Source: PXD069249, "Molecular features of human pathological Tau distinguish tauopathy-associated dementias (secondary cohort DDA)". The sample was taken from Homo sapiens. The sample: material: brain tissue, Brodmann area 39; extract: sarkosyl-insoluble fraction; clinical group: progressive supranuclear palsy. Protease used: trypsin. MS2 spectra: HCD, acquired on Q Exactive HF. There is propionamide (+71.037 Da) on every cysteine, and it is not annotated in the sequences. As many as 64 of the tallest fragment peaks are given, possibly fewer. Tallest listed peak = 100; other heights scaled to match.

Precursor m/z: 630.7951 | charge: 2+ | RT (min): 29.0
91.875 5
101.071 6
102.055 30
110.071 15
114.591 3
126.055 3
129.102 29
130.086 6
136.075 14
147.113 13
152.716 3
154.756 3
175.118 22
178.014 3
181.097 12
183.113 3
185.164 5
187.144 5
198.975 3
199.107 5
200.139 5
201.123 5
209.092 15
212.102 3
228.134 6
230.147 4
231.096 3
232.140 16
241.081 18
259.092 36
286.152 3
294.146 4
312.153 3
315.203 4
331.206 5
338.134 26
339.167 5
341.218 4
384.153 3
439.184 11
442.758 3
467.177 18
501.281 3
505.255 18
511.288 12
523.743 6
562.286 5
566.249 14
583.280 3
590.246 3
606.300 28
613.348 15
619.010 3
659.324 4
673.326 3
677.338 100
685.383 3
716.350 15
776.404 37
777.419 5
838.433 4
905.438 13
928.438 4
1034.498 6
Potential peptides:
- EPEEVATCVGR: 0.99
PTMs: only the fixed ones
Monoisotopic mass: 1259.5816 Da
Precursor mass error: -4.7 ppm
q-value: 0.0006
Species: Homo sapiens
Observed mass: 1259.576 Da
Residues the ladder does not order: E1-P2
What each peak is: 677.338 (y6), 776.404 (y7), 259.092 (EE internal), 102.055 (a1), 606.300 (y5), 338.134 (b3-H2O), 175.118 (y1), 241.081 (EE-H2O internal), 505.255 (y4), 467.177 (b4-H2O), 232.140 (y2), 209.092 (b2-H2O), 566.249 (b5-H2O), 905.438 (y8), 1034.498 (y9), 199.107 (a2), 339.167 (y6^2+), 331.206 (y3), 659.324 (y6-H2O), 231.096 (EE-CO internal)